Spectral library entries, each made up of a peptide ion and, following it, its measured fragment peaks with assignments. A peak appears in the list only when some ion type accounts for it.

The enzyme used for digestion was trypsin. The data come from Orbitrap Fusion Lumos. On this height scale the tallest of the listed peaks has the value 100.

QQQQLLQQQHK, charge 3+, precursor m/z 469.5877
101.070	36	a1
110.071	22	imm. H
129.102	100	y1-H2O
130.086	6	y1-NH3
147.113	17	y1
239.113	21	b2-H2O
240.096	37	b2-NH3
242.149	9	internal QL
257.125	15	b2
284.172	21	y2
326.163	9	y5-NH3++
367.173	12	b3-H2O
368.154	16	b3-NH3
385.183	9	b3
391.220	16	y6++
495.235	26	b4-H2O
503.277	16	y8-NH3++
513.239	10	b4
523.263	18	y4-NH3
540.289	15	y4
608.319	19	b5-H2O
609.305	22	b5-NH3
651.327	32	y5-NH3
668.346	32	y5
781.438	24	y6
Confidence: probable, 85%
Competing matches: QQQQLIQQQHK [unlikely, 10%]

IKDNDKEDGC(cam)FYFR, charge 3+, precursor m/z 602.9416
120.080	8	imm. F
133.043	3	imm. C(cam)
136.075	5	imm. Y
158.092	3	y1-NH3
175.119	14	y1
230.076	4	internal DN
242.186	6	b2
244.129	9	internal KD
305.162	4	y2-NH3
322.187	15	y2
345.104	5	internal DND
357.210	3	b3
413.207	3	b7-H2O++
468.223	3	y3-NH3
473.197	11	internal KDND
485.250	26	y3
586.286	6	b5
632.320	31	y4
716.799	3	y11-H2O++
792.346	14	y5
849.366	69	y6
964.395	68	y7
1075.426	9	y8-H2O
1093.439	64	y8
1221.533	16	y9
1336.566	9	y10
1450.607	21	y11
1547.611	18	y12-H2O
1565.627	86	y12
1675.716	12	y13-H2O
1676.693	27	y13-NH3
1693.718	100	y13
Confidence: confident, 99%

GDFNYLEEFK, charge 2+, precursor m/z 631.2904
102.055	2	imm. E
120.081	100	imm. F
129.102	10	y1-H2O
130.086	8	y1-NH3
136.076	8	imm. Y
145.060	4	a2
147.113	16	y1
173.056	6	b2
234.123	3	internal FN-CO
243.133	7	internal LE
250.119	6	internal NY-CO
259.093	5	internal EE
262.118	17	internal FN
276.170	3	y2-H2O
278.111	5	internal NY
294.180	35	y2
302.113	2	b3-H2O
320.124	5	b3
372.177	7	internal LEE
391.199	3	internal NYL
405.212	17	y3-H2O
417.143	6	b4-NH3
423.223	14	y3
425.184	4	internal FNY
519.246	2	internal LEEF
520.240	3	internal NYLE
534.257	15	y4-H2O
552.269	31	y4
580.204	2	b5-NH3
597.228	2	b5
665.351	40	y5
828.412	47	y6
925.431	12	y7-NH3
942.454	35	y7
1072.489	3	y8-NH3
1089.522	7	y8
Confidence: confident, 99%

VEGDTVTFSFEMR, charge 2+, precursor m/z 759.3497
104.053	61	imm. M
120.080	25	imm. F
175.119	33	y1
201.123	49	a2
229.118	40	b2
306.159	45	y2
484.201	15	b5-H2O
582.278	17	y4
645.290	20	y11++
669.306	31	y5
816.364	33	y6
917.416	100	y7
1016.493	35	y8
1117.532	28	y9
1289.579	62	y11
Confidence: confident, 99%

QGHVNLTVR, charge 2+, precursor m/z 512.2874
101.070	4	a1
110.071	34	imm. H
158.092	5	a2
168.076	18	b2-H2O
169.059	3	b2-NH3
175.118	23	y1
186.087	4	b2
195.087	7	internal GH
209.140	7	internal HV-CO
237.133	8	internal HV
257.160	5	y2-NH3
274.187	4	y2
305.134	11	b3-H2O
306.119	44	b3-NH3
323.145	15	b3
375.233	14	y3
405.186	11	b4-NH3
422.219	4	b4
448.261	11	y8++
488.321	13	y4
503.283	74	prec-H2O++
519.231	11	b5-NH3
602.360	95	y5
632.306	3	b6-NH3
701.427	77	y6
838.487	100	y7
895.510	5	y8
Confidence: confident, 99%